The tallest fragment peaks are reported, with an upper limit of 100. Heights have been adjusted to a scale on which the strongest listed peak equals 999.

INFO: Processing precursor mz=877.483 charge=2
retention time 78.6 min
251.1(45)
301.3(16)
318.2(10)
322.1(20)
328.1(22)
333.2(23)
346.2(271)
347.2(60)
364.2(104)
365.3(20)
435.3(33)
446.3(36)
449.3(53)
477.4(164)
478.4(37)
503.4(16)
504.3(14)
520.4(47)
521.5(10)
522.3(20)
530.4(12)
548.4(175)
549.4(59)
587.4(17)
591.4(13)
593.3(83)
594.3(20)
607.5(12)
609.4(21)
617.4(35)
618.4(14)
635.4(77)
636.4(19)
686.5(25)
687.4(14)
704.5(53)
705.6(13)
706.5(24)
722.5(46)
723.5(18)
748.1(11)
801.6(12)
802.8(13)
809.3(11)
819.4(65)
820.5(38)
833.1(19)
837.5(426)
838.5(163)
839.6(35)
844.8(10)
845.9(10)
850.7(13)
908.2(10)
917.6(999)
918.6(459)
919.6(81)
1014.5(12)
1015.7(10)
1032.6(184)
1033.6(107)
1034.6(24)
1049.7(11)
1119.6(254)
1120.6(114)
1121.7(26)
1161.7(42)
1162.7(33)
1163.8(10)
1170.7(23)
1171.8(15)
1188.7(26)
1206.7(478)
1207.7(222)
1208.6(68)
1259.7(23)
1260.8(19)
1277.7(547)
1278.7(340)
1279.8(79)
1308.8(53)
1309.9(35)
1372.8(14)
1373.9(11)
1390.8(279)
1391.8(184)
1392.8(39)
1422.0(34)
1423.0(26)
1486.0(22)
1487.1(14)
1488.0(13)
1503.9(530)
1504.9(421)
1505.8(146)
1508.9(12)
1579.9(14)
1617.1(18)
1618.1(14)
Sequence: HILIASSDPNLFLSAR - almost certain, 99%
Chemical formula: C79H128N22O23
Monoisotopic mass: 1752.9523 Da
Intensity explained: 86%
Species: Mesomycoplasma hyopneumoniae
Measured neutral mass: 1752.951 Da
Order not shown by the fragments: H1-I2
Matched peaks: 251.1 [b2]; 333.2 [y3]; 346.2 [b3-H2O]; 364.2 [b3]; 365.3 [b3 M+1]; 446.3 [y4]; 449.3 [a4]; 477.4 [b4]; 478.4 [b4 M+1]; 520.4 [a5]; 548.4 [b5]; 549.4 [b5 M+1]; 593.3 [y5]; 594.3 [y5 M+1]; 617.4 [b6-H2O]; 618.4 [b6-H2O M+1]; 635.4 [b6]; 636.4 [b6 M+1]; 704.5 [b7-H2O]; 705.6 [b7-H2O M+1]; 706.5 [y6]; 722.5 [b7]; 723.5 [b7 M+1]; 819.4 [b8-H2O]; 820.5 [y7]; 837.5 [b8]; 838.5 [b8 M+1]; 917.6 [y8]; 918.6 [y8 M+1]; 1032.6 [y9]; 1033.6 [y9 M+1]; 1119.6 [y10]; 1120.6 [y10 M+1]; 1161.7 [b11]; 1162.7 [b11 M+1]; 1188.7 [y11-H2O]; 1206.7 [y11]; 1207.7 [y11 M+1]; 1259.7 [y12-H2O]; 1260.8 [y12-H2O M+1]; 1277.7 [y12]; 1278.7 [y12 M+1]; 1308.8 [b12]; 1309.9 [b12 M+1]; 1390.8 [y13]; 1391.8 [y13 M+1]; 1503.9 [y14]; 1504.9 [y14 M+1]; 1508.9 [b14]; 1579.9 [b15]

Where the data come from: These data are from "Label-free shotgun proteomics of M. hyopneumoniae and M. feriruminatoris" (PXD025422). The study's record names Mesomycoplasma hyopneumoniae 232 and Mycoplasma feriruminatoris. Recorded for this sample: strain: 232; material: cells; medium: Hayflick medium without glucose with 0.5% sodium pyruvate; time: 48 h growth. Digestion protease: trypsin. Fragmentation was carried out by CID, with LTQ Orbitrap Velos as the instrument. Low-resolution MS/MS; allow 0.5 m/z on fragment masses.